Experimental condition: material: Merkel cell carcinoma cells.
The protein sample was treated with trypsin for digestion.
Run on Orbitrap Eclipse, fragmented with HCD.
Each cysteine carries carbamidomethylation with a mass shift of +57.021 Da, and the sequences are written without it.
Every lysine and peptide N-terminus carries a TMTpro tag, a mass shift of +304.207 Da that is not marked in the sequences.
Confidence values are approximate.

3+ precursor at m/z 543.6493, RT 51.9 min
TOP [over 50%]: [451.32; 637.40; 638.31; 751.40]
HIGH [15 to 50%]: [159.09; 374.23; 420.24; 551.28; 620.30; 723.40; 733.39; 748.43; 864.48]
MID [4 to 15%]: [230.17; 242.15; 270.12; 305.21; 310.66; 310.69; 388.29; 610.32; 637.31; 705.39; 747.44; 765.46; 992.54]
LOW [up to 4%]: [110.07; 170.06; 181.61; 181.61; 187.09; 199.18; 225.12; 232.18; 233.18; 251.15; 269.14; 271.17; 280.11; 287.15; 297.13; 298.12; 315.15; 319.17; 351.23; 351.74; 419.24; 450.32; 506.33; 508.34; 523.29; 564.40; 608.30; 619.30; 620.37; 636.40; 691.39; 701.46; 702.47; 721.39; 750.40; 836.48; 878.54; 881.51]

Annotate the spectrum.
y1 +K at 451.32; y2 +W at 637.40; y3 +Q at 765.46; y4 +I at 878.54; b1 +D at 420.24; b2 +M at 551.28; b3 +S at 638.31; b4 +I at 751.40; b5 +I at 864.48; b6 +Q at 992.54; y2-NH3 at 620.37; y2-NH3^2+ at 310.69; y3-H2O at 747.44; y3-NH3 at 748.43; b3-H2O at 620.30; b4-H2O at 733.39; a2 at 523.29; a3 at 610.32; a4 at 723.40; a5 at 836.48; internal IQ at 242.15; internal QW-CO at 287.15; internal QW at 315.15; imm(W) at 159.09; cleaved tag at 305.21

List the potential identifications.
DMSIIQWK 0.99

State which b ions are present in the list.
b1, b2, b3, b4, b5 and b6.

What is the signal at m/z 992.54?
m/z 992.54 is b6: the first 6 residues (DMSIIQ), charge 1+.